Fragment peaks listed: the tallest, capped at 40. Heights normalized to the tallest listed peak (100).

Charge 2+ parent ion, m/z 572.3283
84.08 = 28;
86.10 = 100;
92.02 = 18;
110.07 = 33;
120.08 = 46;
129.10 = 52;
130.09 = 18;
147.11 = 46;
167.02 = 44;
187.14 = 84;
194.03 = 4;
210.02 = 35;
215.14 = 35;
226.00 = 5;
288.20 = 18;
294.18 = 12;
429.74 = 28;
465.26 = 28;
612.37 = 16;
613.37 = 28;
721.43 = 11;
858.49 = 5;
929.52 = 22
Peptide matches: {"TLAHNLSLFK": "99%"}
Modifications: none
Formula: C53H86N14O14
Calculated mass: 1142.6448 Da
Backbone bonds with an ion: 5 of 9
Measured neutral mass: 1142.642 Da
Peaks accounted for:
| m/z | ion |
|---|---|
| 86.10 | imm(L/I) |
| 187.14 | a2 |
| 129.10 | y1-H2O |
| 120.08 | imm(F) |
| 147.11 | y1 |
| 215.14 | b2 |
| 110.07 | imm(H) |
| 429.74 | y7++ |
| 84.08 | imm(K-NH3) |
| 465.26 | y8++ |
| 929.52 | y8 |
| 130.09 | y1-NH3 |
| 294.18 | y2 |
| 721.43 | y6 |
| 858.49 | y7 |

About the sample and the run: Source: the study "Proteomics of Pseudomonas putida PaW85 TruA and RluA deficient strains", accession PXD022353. The sample was obtained from Pseudomonas putida KT2440. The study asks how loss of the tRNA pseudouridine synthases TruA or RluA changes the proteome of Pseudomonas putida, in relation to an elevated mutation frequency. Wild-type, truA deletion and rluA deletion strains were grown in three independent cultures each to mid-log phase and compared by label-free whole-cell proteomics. The sample: strain: PaW85 (KT2440 isogenic); material: whole cells; genotype: wild type; medium: M9 glucose + casamino acids; time: mid-log phase. Protease: trypsin. Data were collected on LTQ Orbitrap XL.